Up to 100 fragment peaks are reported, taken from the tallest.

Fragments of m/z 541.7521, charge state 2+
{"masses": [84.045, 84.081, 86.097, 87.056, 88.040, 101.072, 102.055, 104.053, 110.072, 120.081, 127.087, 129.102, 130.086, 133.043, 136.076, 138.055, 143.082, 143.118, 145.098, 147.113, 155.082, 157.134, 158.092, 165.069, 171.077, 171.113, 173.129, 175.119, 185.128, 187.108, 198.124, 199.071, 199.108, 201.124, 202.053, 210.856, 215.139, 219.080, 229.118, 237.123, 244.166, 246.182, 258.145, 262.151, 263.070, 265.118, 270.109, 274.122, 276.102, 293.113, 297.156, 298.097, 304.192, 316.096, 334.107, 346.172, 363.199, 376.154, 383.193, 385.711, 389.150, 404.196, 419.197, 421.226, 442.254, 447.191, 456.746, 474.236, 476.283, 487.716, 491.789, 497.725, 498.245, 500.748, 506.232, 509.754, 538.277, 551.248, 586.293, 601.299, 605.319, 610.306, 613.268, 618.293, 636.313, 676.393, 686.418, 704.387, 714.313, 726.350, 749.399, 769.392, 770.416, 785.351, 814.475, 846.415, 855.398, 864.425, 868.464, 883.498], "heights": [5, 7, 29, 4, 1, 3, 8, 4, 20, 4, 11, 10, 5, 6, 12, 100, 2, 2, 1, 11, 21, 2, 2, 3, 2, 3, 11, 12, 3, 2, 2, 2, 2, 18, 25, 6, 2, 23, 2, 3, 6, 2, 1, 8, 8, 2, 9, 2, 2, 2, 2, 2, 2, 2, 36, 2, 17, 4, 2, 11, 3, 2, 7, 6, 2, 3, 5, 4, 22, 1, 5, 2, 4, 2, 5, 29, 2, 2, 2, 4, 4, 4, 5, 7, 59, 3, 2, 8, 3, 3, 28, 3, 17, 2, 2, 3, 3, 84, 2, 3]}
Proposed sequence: AM[Oxidation]DLC[Carbamidomethyl]LTSR (99%)
Modifications: oxidation on M2 and carbamidomethylation on C5
Precursor mass error: +0.0 ppm
Backbone bonds with an ion: 8 of 8
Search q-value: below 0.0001
Protein match: enoyl-CoA hydratase (H16_A3307, Q0K6J5)
Location: 156-164
Precursor neutral mass: 1081.490 Da
Fragment ions:
- 175.119: y1
- 262.151: y2
- 363.199: y3
- 476.283: y4
- 636.313: y5
- 749.399: y6
- 864.425: y7
- 506.232: y8(2+)
- 219.080: b2
- 334.107: b3
- 447.191: b4
- 158.092: y1-NH3
- 346.172: y3-NH3
- 846.415: y7-H2O
- 474.236: y8-CH4SO(2+)
- 497.725: y8-NH3(2+)
- 155.082: b2-CH4SO
- 270.109: b3-CH4SO
- 316.096: b3-H2O
- 383.193: b4-CH4SO
- 419.197: a4
- 509.754: parent-CH4SO(2+)
- 201.124: int. DL-CO
- 215.139: int. LT
- 229.118: int. DL
- 263.070: int. M[Oxidation]D
- 274.122: int. LC[Carbamidomethyl]
- 376.154: int. M[Oxidation]DL
- 389.150: int. DLC[Carbamidomethyl]
- 86.097: immonium L/I
- 88.040: immonium D
- 104.053: immonium M
- 133.043: immonium C(cam)
Likely interfering peptide: RWYVVHAYSGMEK [z=3] - y1 147.113, y5 551.248, b4 605.319, b5 704.387, y6 714.313, y7 785.351

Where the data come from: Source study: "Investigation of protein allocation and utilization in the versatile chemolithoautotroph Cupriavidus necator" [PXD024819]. Species: Cupriavidus necator H16. Conditions of this sample: strain: H16 (DSM 428); genome: GCA_000009285.2; material: whole cells; setting: chemostat steady state; medium: minimal medium, ammonium limitation (fructose carbon source); dilution rate: 0.20 per hour. The digest was prepared with trypsin. The fragmentation method was HCD, and the measurements were made on Q Exactive HF.